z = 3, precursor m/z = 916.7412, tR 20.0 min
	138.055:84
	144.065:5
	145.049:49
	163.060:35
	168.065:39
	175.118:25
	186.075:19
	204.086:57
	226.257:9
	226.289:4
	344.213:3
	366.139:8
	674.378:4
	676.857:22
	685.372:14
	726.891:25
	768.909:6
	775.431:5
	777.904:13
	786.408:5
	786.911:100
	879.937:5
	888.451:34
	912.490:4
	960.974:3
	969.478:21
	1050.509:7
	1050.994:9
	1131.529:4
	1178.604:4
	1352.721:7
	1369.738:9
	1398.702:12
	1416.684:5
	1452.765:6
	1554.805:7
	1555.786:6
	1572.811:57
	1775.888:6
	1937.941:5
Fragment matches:
| m/z | ion |
|---|---|
| 786.911 | Y1^2 |
| 138.055 | oxonium HexNAc fragment |
| 1572.811 | Y1 |
| 204.086 | oxonium HexNAc |
| 168.065 | oxonium HexNAc-2H2O |
| 888.451 | Y2^2 |
| 175.118 | y1 |
| 969.478 | Y3^2 |
| 186.075 | oxonium HexNAc-H2O |
| 685.372 | Y0^2 |
| 1369.738 | Y0 |
| 366.139 | oxonium HexHexNAc |
| 1050.509 | Y4^2 |
| 1775.888 | Y2 |
| 1937.941 | Y3 |
| 775.431 | y7 |
| 144.065 | oxonium HexNAc fragment |
| 1131.529 | Y5^2 |
| 674.378 | y6 |
| 1178.604 | b9-NH3 |
| 912.490 | y8 |
| 344.213 | b1 |
Putative IDs:
  [+229.1629]-NN[+1378.4757]HTASILDR (prob. 90%)
Mods: a TMT 6/10/11-plex tag on the N-terminus and an N-glycan of composition HexNAc2Hex6 on N2 | Elemental formula: C106[13C]4H183N20[15N]O59 | Theoretical neutral mass: 2747.2070 Da | Error: -1.9 ppm | Bonds covered: 5 of 9 | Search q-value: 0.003 | Protein: CD63 antigen (CD63, P08962) | Stretches of unproven order: A5-D9

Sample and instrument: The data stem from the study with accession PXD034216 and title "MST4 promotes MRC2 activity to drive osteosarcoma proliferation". This one is from Homo sapiens. Recorded for this sample: strain: SaOS-2; material: osteosarcoma cells; tmt mix: MST4 overexpression and empty vector control, three replicates each. The digest was prepared with trypsin. MS/MS on Orbitrap Fusion, fragmentation by HCD.